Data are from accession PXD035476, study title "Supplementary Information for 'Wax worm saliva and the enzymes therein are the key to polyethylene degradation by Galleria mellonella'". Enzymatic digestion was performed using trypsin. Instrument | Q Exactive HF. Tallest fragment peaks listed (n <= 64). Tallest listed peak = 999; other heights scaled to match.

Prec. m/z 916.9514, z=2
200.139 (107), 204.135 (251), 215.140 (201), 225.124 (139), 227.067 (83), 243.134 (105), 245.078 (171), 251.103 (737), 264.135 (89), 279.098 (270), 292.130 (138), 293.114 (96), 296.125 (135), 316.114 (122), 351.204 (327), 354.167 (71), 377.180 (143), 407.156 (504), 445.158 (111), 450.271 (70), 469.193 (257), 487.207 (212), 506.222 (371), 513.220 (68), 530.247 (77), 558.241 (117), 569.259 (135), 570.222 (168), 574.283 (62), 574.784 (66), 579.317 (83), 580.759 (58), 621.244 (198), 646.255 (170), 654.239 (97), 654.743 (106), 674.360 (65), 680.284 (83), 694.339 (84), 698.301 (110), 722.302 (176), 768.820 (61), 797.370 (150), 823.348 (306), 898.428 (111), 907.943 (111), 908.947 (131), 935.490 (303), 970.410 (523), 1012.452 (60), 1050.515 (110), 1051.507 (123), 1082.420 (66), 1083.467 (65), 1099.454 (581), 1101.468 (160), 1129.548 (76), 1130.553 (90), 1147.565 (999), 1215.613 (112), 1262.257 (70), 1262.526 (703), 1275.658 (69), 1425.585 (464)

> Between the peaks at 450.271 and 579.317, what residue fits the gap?
The distance between the peaks is 129.046, which fits the residue mass of glutamate (E), 129.043.

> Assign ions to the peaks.
204.135 [y_2]; 215.140 [a_2]; 225.124 [b_2-18]; 243.134 [b_2]; 316.114 [internal EDA]; 351.204 [y_3]; 354.167 [b_3-18]; 450.271 [y_4]; 469.193 [b_4-18]; 487.207 [b_4]; 530.247 [a_5]; 558.241 [b_5]; 569.259 [internal PN(deam)GALD]; 574.283 [y_11^2]; 574.784 [y_11^2+i]; 579.317 [y_5]; 694.339 [y_6]; 898.428 [b_8]; 907.943 [parent-18^2]; 935.490 [y_9]; 1050.515 [y_10]; 1129.548 [y_11-18]; 1130.553 [y_11-17]; 1147.565 [y_11]; 1275.658 [y_12]

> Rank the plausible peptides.
EIEDAKPN(deam)GALDEVFGK (99%)

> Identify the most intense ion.
That's y_11 at m/z 1147.565, in other words the last 11 residues (PNGALDEVFGK), charge 1+.